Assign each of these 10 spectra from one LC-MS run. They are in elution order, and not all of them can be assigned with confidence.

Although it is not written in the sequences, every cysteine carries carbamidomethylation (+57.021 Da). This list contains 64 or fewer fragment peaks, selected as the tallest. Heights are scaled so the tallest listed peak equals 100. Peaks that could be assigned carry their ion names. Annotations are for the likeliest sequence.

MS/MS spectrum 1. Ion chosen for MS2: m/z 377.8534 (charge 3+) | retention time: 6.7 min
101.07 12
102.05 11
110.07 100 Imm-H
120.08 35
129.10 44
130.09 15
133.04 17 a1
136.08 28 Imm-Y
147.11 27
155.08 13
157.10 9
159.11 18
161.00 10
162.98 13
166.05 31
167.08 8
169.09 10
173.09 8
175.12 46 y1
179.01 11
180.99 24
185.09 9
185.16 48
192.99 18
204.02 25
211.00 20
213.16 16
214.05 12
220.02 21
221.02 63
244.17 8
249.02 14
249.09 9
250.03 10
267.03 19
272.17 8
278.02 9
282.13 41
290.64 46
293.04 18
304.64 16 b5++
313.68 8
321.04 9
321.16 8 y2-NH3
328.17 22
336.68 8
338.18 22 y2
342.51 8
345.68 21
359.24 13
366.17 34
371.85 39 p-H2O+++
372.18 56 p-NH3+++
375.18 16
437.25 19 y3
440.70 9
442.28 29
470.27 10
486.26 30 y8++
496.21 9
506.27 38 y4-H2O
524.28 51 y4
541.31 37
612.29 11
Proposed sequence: CGRPHSVYR 99%
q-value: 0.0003

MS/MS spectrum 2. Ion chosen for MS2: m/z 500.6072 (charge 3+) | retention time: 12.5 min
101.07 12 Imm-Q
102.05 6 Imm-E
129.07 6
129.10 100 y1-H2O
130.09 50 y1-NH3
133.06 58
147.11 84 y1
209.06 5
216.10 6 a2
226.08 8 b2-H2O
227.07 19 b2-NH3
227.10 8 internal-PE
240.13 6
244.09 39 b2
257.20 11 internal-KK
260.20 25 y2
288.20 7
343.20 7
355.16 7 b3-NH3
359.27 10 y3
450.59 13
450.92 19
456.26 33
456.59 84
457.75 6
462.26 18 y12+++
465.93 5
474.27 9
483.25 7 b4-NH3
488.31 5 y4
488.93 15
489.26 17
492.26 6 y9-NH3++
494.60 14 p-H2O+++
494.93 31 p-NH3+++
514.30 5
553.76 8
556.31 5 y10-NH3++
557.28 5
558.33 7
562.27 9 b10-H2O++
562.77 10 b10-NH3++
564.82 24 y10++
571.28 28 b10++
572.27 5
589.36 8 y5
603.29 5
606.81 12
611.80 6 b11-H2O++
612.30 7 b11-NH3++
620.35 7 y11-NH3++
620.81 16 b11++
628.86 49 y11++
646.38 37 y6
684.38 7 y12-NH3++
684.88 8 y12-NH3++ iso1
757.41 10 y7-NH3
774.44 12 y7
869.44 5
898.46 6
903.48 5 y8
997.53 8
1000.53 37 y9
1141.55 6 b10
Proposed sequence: DQKKPEQGTEVLK 99%
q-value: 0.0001

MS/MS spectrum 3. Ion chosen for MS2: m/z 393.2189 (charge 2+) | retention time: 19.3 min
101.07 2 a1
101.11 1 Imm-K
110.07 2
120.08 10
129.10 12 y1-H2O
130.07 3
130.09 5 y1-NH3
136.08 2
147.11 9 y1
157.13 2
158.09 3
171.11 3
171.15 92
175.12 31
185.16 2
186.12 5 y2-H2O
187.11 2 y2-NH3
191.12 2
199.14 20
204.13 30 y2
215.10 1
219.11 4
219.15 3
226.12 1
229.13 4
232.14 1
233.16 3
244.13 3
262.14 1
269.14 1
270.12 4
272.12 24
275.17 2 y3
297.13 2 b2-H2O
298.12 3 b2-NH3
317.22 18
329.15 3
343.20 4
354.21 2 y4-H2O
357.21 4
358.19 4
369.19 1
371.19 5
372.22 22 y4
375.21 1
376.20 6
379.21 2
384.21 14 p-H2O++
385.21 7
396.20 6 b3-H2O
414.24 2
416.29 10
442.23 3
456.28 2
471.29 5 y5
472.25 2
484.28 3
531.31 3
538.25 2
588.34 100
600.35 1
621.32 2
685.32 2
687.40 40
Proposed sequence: QWVPAGK 98%
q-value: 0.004

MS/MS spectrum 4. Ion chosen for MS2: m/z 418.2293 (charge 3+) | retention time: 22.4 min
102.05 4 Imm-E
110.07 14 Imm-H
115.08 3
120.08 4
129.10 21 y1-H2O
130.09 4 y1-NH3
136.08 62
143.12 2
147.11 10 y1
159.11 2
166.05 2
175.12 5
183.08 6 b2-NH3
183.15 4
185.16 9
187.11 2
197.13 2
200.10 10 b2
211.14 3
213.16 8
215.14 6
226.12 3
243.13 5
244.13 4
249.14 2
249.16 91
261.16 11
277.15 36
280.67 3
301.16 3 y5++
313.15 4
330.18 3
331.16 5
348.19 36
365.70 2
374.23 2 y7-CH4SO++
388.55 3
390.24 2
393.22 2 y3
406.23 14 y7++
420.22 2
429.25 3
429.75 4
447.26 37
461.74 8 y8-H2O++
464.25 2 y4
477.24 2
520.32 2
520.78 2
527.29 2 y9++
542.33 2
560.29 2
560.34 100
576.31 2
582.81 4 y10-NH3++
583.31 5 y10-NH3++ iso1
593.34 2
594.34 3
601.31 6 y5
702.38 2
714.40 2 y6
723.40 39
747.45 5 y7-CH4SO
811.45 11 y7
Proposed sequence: AQIEPLHAM[+15.9949]VK 99%
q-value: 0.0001

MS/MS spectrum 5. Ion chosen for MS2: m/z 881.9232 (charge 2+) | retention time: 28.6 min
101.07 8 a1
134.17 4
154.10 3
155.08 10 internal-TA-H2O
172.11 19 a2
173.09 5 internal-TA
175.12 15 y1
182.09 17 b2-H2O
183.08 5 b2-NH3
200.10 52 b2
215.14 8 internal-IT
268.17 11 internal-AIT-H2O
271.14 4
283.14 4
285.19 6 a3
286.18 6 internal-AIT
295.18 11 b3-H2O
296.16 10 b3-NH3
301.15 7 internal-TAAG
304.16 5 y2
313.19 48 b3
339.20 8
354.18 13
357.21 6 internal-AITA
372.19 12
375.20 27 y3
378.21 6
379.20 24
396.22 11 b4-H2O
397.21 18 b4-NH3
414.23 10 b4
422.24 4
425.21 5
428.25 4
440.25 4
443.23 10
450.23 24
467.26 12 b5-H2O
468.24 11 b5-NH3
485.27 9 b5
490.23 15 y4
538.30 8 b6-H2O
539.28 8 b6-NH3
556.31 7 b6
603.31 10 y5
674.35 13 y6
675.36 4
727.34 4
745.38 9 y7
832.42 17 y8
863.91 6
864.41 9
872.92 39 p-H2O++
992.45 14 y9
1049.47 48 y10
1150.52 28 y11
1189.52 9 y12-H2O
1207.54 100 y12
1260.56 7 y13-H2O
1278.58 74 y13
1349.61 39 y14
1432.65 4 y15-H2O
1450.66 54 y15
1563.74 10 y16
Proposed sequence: QAITAAGTGCSAALDAER 99%
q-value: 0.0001
From protein: Thioredoxin reductase (trxB, A0AA37BYL7)
Organism: Streptomyces albidoflavus

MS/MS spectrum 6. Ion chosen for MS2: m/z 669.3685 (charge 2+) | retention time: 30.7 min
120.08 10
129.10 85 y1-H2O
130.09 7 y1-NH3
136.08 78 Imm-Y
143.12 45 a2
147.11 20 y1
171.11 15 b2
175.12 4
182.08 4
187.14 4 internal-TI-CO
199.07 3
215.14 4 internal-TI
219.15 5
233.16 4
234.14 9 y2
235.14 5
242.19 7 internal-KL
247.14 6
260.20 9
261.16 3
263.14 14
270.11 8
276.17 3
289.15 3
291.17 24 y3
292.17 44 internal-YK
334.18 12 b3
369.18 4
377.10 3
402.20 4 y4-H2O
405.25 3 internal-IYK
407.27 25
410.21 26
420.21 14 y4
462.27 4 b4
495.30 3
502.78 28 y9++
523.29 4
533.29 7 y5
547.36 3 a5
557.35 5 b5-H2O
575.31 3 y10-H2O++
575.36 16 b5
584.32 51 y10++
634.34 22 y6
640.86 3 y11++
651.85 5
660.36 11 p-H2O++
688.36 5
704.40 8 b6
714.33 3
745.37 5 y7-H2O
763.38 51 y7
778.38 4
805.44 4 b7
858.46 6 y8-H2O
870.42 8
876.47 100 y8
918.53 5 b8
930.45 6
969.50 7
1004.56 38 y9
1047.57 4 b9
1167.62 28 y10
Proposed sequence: GIYKLETIEGSK 99%
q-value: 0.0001

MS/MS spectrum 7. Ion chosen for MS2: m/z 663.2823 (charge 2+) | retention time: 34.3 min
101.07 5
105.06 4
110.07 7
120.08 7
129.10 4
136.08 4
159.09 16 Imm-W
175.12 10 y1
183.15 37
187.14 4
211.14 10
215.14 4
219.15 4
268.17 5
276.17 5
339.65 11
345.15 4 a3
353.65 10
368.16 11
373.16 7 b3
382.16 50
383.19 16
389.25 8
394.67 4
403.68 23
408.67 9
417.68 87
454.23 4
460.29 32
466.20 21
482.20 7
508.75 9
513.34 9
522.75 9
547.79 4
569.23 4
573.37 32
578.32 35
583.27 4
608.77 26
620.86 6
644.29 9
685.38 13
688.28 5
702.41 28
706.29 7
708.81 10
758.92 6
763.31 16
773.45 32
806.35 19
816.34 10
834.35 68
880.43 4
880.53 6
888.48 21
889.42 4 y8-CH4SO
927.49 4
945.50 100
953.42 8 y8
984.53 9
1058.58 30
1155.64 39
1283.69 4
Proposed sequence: GEWGSATWEM[+15.9949]R 60%; or something unlisted 40%
Another precursor seems to contribute: AGTHDSHGAPLGDAEIALTR (3+, m/z 663.66): 276.17 [y2]; 389.25 [y3]; 460.29 [y4]; 482.20 [b5]; 569.23 [b6]; 573.37 [y5]; 702.41 [y6]; 706.29 [b7]; 763.31 [b8]; 773.45 [y7]; 834.35 [b9]; 888.48 [y8]; 945.50 [y9]; 1058.58 [y10]; 1155.64 [y11]; 1283.69 [y13]

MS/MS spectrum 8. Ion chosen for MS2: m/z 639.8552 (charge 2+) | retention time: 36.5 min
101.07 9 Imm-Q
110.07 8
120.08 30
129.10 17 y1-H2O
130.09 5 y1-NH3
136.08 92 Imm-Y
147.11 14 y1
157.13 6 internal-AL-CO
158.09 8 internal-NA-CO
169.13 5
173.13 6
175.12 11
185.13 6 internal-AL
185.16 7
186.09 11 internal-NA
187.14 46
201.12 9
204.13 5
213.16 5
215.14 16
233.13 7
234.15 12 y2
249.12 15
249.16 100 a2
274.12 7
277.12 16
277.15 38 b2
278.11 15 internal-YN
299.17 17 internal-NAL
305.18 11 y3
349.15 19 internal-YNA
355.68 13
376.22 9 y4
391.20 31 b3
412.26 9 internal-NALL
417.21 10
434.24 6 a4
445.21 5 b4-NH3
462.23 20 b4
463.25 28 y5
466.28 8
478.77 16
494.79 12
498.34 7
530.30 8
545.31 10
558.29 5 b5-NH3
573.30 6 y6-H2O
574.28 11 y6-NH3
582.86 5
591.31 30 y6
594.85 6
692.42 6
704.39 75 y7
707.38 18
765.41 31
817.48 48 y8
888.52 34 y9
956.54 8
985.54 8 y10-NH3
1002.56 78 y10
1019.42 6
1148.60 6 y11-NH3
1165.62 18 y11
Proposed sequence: IYNALLQSAASK 99%
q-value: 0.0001
From protein: ATP synthase gamma chain (atpG, D6B6V4)
Organism: Streptomyces albidoflavus

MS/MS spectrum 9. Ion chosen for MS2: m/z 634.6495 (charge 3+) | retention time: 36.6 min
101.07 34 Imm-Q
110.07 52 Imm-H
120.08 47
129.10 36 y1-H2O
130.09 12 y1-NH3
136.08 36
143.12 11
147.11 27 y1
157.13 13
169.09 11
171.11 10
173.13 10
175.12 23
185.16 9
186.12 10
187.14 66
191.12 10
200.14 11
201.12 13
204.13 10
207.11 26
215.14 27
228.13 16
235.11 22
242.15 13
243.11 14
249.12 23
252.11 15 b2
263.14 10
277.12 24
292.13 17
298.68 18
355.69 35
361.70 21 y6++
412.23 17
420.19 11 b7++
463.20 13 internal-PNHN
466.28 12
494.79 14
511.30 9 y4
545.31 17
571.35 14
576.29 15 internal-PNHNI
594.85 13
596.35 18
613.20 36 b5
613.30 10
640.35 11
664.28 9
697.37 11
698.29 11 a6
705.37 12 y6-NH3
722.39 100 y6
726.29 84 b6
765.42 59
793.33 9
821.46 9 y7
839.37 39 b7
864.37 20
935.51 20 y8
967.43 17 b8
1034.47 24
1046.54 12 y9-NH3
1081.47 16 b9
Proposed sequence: HNMDDILQNVPNHNIK 99%
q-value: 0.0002

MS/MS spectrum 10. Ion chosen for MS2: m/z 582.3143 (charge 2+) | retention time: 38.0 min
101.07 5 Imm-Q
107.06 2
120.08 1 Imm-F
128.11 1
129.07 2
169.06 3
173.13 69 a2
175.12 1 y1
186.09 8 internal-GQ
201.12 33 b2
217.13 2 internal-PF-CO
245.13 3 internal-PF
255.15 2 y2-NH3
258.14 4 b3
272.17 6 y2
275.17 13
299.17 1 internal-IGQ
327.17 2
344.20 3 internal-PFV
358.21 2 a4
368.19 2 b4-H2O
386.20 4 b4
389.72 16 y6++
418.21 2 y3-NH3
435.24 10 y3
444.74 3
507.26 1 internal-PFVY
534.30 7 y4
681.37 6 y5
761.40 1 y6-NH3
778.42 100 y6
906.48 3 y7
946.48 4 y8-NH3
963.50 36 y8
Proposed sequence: SIGQPFVYPR 99%
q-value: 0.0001
From protein: Citrate synthase (C0Q91_22285, A0A2A2UCH6)
Organism: Streptomyces albidoflavus

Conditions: The digesting enzyme was trypsin. How were the spectra acquired? On Orbitrap Exploris 480, using HCD.